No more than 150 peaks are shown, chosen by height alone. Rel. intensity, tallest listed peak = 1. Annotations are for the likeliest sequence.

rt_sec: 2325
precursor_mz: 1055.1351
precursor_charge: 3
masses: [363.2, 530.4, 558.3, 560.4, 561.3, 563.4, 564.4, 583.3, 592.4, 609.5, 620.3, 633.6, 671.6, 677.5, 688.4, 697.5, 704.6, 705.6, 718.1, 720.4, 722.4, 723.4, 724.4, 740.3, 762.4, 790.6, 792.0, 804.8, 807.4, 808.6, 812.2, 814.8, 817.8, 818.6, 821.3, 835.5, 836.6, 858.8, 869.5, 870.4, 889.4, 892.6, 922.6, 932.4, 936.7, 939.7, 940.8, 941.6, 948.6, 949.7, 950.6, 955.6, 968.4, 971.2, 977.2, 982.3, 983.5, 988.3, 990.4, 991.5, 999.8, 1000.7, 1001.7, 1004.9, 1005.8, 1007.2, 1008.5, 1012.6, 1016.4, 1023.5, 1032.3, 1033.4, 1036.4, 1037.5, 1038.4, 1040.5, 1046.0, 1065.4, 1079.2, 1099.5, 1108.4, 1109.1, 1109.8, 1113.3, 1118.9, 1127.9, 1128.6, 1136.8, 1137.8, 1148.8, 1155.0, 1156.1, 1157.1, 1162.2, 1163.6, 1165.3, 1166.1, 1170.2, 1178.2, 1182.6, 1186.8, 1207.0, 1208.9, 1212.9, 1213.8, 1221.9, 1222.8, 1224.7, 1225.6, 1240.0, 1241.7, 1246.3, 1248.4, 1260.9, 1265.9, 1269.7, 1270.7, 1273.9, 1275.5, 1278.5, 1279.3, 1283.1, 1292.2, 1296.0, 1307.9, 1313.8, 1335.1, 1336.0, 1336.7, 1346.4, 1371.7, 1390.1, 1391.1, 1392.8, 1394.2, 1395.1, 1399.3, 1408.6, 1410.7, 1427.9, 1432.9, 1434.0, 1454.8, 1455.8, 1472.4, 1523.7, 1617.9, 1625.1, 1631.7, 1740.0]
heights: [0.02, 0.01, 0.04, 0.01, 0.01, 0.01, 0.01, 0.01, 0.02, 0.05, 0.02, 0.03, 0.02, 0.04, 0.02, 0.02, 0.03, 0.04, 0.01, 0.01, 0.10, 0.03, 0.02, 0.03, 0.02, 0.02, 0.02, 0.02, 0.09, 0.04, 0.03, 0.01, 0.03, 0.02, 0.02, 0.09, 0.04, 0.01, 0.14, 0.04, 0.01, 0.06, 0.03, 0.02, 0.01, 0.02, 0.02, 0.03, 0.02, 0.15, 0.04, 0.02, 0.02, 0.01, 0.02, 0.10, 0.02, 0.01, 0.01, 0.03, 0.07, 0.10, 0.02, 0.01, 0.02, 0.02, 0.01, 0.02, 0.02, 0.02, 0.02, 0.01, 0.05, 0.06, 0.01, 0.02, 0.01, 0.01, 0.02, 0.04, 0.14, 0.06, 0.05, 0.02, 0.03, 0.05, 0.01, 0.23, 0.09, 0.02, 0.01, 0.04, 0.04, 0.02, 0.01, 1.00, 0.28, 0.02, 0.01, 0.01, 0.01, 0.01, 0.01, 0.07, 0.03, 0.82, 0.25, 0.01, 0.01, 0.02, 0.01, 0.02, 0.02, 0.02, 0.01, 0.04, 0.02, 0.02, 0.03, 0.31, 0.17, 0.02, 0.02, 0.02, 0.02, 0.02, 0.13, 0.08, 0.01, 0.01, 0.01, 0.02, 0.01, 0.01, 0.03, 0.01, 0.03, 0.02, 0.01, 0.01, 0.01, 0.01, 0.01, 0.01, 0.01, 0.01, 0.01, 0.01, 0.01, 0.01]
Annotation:
* 807.4 = y7
* 869.5 = y16 2+
* 1108.4 = y20 2+
* 1136.8 = y21 2+
* 1165.3 = y22 2+
* 1221.9 = y23 2+
* 1278.5 = y24 2+
* 982.3 = y27 3+
* 609.5 = b5
* 722.4 = b6
* 835.5 = b7
* 892.6 = b8
* 1170.2 = b22-H2O 2+
* 949.7 = y17 2+ or b9
* 1335.1 = y25 2+ or b25 2+
* 723.4 = b6 M+1
* 808.6 = y7 M+1
* 836.6 = b7 M+1
Leading candidate: GYFQLILGGSETC(+57.02)PSC(+57.02)QGTGKDSHSFSSR
Probability correct: 99%
Other possibilities: none close
Theoretical neutral mass: 3162.4135 Da | Bond coverage: 8 of 28 | Source protein: Uncharacterized protein YuiA (yuiA, O32110) | Position in protein: 19-47 | Neutral mass: 3162.383 Da | Stretches of unproven order: G1-Y2, F3-L5, S10-C13, P14-D22, S23-R29

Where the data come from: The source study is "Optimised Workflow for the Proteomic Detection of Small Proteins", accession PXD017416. organism=Bacillus subtilis subsp. subtilis str. 168. Experimental condition: strain: 168 trp+; material: cells (intracellular proteins); extract: Arg-C digest; method: LTQ Orbitrap Elite, CID. Tandem mass spectra were obtained by CID. Fragment m/z values are accurate only to about 0.5.